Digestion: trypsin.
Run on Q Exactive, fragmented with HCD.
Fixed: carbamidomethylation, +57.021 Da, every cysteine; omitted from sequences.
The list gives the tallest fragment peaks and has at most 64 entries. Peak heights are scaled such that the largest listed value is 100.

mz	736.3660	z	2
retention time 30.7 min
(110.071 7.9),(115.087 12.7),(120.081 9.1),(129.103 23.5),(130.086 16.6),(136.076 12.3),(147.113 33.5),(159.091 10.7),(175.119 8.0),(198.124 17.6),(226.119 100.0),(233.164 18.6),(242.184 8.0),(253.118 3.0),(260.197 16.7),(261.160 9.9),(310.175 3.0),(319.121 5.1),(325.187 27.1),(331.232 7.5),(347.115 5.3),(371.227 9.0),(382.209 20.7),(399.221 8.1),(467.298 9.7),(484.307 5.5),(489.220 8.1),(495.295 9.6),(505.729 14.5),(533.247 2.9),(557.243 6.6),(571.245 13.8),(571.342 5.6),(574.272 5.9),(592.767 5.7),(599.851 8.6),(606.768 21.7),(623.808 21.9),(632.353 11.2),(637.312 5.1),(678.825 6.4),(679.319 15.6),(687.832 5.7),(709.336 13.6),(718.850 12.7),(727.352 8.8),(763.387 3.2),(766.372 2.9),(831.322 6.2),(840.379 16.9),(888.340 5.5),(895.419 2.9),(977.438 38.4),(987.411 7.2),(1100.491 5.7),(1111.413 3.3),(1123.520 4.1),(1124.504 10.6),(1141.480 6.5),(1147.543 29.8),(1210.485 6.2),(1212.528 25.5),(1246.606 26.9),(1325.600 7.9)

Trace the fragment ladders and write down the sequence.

The precursor appears at m/z 736.3660 with charge 2+; its neutral mass is 1470.717 Da.

y-ion ladder, read starting at the C-terminus, from H2O plus a proton (19.018):
y1 147.113: +128.095 = K
y2 260.197: +113.084 = L/I
y3 331.232: +71.035 = A
y? 709.336: +378.104 = residues left unassigned
y? 840.379: +131.043 = M
y? 977.438: +137.059 = H
y? 1147.543: +170.105 = a mass that would fit A + V, or G + L/I
y? 1246.606: +99.063 = V
What is left from the last y ion to MH+: 225.12 = a mass that would fit P + Q

b ions in order from the N-terminus, measured from a proton (1.007):
b2 226.119: +225.112 = a mass that would fit P + Q
b3 325.187: +99.068 = V
b4 382.209: +57.022 = G
b5 495.295: +113.086 = L/I
b6 632.353: +137.058 = H
b7 763.387: +131.034 = M
b? 1141.480: +378.093 = residues left unassigned
b? 1212.528: +71.048 = A
b? 1325.600: +113.072 = L/I
From the final b ion to the whole peptide (MH+ minus water): 128.11 = K

These steps get as far as [225.112 Da]VGLHM[378.093 Da]ALK, leaving the gaps open. Each L may be isoleucine.

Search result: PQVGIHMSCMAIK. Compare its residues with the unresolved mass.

225.112 Da is PQ, whose residues add up to 225.111.
378.093 Da is SC(cam)M, whose residues add up to 378.103.
Calculated mass 1470.715 Da; observed 1470.717 Da.

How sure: secure, 99%
Matched peaks: {"147.113": "y1", "260.197": "y2", "331.232": "y3", "709.336": "y6", "840.379": "y7", "977.438": "y8", "489.220": "y8^2", "1147.543": "y10", "574.272": "y10^2", "1246.606": "y11", "623.808": "y11^2", "687.832": "y12^2", "226.119": "b2", "325.187": "b3", "382.209": "b4", "495.295": "b5", "632.353": "b6", "763.387": "b7", "505.729": "b9^2", "1141.480": "b10", "571.245": "b10^2", "1212.528": "b11", "606.768": "b11^2", "1325.600": "b12", "129.103": "y1-H2O", "130.086": "y1-NH3", "242.184": "y2-H2O", "678.825": "y12-H2O^2", "679.319": "y12-NH3^2", "198.124": "a2", "467.298": "a5", "727.352": "prec-H2O^2", "110.071": "H immonium"}